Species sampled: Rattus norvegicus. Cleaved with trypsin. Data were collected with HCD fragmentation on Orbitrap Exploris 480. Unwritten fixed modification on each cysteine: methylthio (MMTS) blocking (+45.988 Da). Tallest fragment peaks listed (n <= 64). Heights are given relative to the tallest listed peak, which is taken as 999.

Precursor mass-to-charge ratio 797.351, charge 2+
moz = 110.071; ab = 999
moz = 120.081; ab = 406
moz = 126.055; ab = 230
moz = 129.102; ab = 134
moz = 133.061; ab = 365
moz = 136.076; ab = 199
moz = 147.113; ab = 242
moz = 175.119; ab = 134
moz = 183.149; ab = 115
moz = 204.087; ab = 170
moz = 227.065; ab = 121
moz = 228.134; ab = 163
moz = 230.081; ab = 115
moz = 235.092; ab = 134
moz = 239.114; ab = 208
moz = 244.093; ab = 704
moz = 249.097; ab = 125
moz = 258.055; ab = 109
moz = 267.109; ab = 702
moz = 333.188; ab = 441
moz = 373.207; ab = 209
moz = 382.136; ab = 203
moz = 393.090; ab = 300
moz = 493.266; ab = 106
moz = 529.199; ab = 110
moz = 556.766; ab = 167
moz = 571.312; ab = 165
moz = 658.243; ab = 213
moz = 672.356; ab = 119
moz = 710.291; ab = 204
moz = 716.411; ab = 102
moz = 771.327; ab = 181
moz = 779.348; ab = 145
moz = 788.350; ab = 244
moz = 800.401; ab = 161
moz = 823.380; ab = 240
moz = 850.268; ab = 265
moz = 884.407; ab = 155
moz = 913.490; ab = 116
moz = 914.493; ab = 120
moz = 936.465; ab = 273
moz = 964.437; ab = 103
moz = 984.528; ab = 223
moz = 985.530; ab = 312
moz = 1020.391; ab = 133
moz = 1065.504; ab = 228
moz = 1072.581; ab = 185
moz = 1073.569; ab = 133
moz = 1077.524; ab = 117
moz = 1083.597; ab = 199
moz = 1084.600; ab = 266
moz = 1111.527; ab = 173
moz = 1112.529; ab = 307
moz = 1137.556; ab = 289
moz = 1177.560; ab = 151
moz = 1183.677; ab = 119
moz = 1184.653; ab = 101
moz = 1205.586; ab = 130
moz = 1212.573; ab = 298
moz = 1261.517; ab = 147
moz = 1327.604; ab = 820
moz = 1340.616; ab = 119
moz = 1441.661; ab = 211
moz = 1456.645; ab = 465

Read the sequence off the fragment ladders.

The neutral mass is 1592.687 Da for the 2+ precursor at m/z 797.351.

Reading the y ions from the C-terminus, with water plus a proton (19.018) as the start:
y1 175.119: +156.101 = R
y3 333.188: +158.069 = a gap that may be A + S, or G + T (this step gives no order)
y ion 710.291: +377.103 = a gap that this step does not resolve
y ion 823.380: +113.089 = L/I
y ion 936.465: +113.085 = L/I
y ion 1065.504: +129.039 = E
y ion 1212.573: +147.069 = F
y ion 1327.604: +115.031 = D
y ion 1456.645: +129.041 = E
Whole peptide (MH+) minus the last y ion: 137.05 = H

Reading the b ions from the N-terminus, with a proton (1.007) as the start:
b2 267.109: +266.102 = a gap that may be E + H (this step gives no order)
b3 382.136: +115.027 = D
b4 529.199: +147.063 = F
b5 658.243: +129.044 = E
b6 771.327: +113.084 = L/I
b7 884.407: +113.080 = L/I
b ion 1261.517: +377.110 = a gap that this step does not resolve
Mass difference, last b ion to MH+ minus H2O: 314.17 = a gap that may be K + W (this step gives no order)

These steps get as far as HEDFELL<gap 377.110><gap 158.069>R, leaving the gaps open. L = Leu or Ile.

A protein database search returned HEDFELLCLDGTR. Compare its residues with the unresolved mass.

The gap of 377.110 is C[Methylthio]LD, calculated 377.108.
The gap of 158.069 is GT, calculated 158.069.
The peptide's calculated mass is 1592.696 Da.

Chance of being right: 90%
Assignments:
  175.119 y1
  333.188 y3
  710.291 y6
  823.380 y7
  936.465 y8
  1065.504 y9
  1212.573 y10
  1327.604 y11
  1456.645 y12
  267.109 b2
  382.136 b3
  529.199 b4
  658.243 b5
  771.327 b6
  884.407 b7
  1261.517 b10
  249.097 b2-H2O
  239.114 a2
  788.350 precursor-H2O++
  110.071 immonium H
  120.081 immonium F